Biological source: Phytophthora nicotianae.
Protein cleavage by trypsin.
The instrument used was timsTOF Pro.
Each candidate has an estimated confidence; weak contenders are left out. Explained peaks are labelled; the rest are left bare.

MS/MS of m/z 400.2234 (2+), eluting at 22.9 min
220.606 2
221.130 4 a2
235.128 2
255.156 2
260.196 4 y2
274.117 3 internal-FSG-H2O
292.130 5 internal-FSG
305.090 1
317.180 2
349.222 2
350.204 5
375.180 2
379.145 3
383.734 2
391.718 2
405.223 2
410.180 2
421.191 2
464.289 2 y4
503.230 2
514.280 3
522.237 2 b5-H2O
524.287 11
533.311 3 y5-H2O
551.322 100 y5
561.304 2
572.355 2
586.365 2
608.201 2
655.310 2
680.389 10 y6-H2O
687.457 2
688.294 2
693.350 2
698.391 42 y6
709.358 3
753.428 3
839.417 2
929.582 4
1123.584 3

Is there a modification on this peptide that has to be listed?
None.

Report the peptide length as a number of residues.
Residue count: 7.

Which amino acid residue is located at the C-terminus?
It is lysine (K).

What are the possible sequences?
TFSGFLK
Chance of being right: 0.98